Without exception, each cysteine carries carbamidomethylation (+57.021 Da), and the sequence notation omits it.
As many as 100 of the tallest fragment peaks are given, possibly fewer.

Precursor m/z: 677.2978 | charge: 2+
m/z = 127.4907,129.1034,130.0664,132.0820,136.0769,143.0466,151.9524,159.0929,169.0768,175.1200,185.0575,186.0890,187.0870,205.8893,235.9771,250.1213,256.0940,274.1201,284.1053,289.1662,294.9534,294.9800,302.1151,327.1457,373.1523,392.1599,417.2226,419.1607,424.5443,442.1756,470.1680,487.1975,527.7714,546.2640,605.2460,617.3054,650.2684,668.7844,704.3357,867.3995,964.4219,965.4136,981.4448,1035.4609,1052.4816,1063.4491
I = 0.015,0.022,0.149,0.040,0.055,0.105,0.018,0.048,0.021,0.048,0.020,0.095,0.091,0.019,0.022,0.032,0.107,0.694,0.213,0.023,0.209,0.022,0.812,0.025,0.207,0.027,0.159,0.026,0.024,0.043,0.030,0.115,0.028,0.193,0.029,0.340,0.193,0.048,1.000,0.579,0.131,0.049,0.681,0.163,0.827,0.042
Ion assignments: immonium Y (136.0769); immonium W (159.0929); y1 (175.1200); int AN (186.0890); a2 (274.1201); b2-H2O (284.1053); y2 (289.1662); b2 (302.1151); b3 (373.1523); y3 (417.2226); b4-NH3 (470.1680); b4 (487.1975); y4 (546.2640); y5 (617.3054); precursor-NH3^2 (668.7844); y6 (704.3357); y7 (867.3995); y8-NH3 (964.4219); y8 (981.4448); y9-NH3 (1035.4609); y9 (1052.4816)
Leading candidate: N(deam)WANYSAEQNR
ID confidence: 99%
Modifications: deamidation on N1
Elemental formula: C57H80N18O21
Theoretical neutral mass: 1352.5745 Da
Explained intensity: 82%
Bonds covered: 9 of 10
Protein: Gap junction alpha-1 protein (GJA1, P17302)
Protein's organism: Homo sapiens
Measured neutral mass: 1352.581 Da

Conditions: The sample under study is from Homo sapiens. Frag. method: HCD.